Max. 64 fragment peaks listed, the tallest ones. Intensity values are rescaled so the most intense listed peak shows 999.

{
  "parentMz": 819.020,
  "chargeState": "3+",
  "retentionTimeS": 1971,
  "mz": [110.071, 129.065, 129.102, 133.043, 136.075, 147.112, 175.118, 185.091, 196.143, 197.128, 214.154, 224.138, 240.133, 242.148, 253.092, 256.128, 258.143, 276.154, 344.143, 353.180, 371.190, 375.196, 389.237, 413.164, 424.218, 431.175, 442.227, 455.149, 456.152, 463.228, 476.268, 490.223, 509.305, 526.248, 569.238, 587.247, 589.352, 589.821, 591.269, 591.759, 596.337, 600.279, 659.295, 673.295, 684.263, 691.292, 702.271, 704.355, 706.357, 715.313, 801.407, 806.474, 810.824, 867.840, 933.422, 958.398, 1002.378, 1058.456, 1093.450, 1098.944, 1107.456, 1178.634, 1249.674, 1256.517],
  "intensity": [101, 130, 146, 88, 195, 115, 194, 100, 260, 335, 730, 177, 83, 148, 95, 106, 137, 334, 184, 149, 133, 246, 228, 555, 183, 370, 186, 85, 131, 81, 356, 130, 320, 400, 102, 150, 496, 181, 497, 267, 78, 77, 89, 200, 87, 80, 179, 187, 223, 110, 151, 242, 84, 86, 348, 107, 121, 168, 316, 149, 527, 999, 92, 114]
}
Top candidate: QLPIHDHDENYC[+57.0215]DNLTDAER
How sure: 90%
Calculated monoisotopic mass: 2454.0506 Da | Intensity explained: 37% | Bonds covered: 10 of 19 | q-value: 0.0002 | Peptide ends: one end was not made by the enzyme
Ion assignments: 175.12 -> y(1), 375.20 -> y(3), 490.22 -> y(4), 591.27 -> y(5), 704.36 -> y(6), 933.42 -> y(8), 1093.45 -> y(9), 1256.52 -> y(10), 1002.38 -> y(16)^2, 1107.46 -> y(18)^2, 242.15 -> b(2), 1098.94 -> y(18)-NH3^2, 224.14 -> b(2)-H2O, 591.76 -> b(10)-NH3^2, 673.30 -> b(11)-NH3^2, 810.82 -> b(13)-NH3^2, 867.84 -> b(14)-NH3^2, 214.15 -> a(2), 463.23 -> PIHD internal, 715.31 -> PIHDHD internal, 110.07 -> immonium H, 133.04 -> immonium C(cam), 136.08 -> immonium Y

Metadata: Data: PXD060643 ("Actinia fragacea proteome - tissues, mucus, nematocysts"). Material from Actinia fragacea was analysed. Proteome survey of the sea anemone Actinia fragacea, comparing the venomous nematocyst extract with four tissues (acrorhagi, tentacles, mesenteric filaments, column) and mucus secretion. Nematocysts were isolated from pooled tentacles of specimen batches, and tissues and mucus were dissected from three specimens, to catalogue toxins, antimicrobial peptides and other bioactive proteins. The sample: extract: SDT buffer protein extract, trypsin digest. Digestion protease: trypsin. Run on Q Exactive HF.